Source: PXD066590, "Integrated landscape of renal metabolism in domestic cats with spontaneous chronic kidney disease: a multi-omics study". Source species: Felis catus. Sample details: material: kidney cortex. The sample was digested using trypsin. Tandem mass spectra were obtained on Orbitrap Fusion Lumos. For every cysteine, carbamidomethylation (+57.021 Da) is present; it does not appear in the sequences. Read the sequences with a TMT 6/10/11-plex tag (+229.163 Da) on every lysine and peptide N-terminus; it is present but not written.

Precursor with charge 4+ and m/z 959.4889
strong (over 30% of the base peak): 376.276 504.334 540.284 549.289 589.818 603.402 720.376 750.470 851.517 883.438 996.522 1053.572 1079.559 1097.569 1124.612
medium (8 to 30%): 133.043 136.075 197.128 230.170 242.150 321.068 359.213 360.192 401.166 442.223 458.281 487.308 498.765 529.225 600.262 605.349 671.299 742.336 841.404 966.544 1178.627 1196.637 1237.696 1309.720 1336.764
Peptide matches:
#1 EVFDYLTVLQCCPTSDGAAAAVLASDTFVQK (confident, 99%)
Modified residues: only the fixed ones; Formula: C164[13C]8H270N38[15N]2O54S2; Intensity explained: 80%; Protein match: Sterol carrier protein 2 (SCP2, A0ABI7ZBT2); Residues: 232-262; Precursor neutral mass: 3833.926 Da; Order not fixed by the main ion series: Q10-A21
Marked peaks: {"b4": 720.376, "b5": 883.438, "y2": 504.334, "b7-H2O": 1079.559, "y3": 603.402, "y1": 376.276, "y7": 1053.572, "b6": 996.522, "b7": 1097.569, "y8": 1124.612, "y4": 750.470, "y5": 851.517, "b8-H2O": 1178.627, "imm. Y": 136.075, "y9": 1237.696, "y6": 966.544, "b8": 1196.637, "intact tag": 230.170, "internal PTSD": 401.166, "internal LQ": 242.150, "b9": 1309.720, "b2": 458.281, "b3": 605.349, "y2-NH3": 487.308, "internal PTSDGA": 529.225, "y10": 1336.764, "b1": 359.213, "imm. C(cam)": 133.043, "internal CC": 321.068}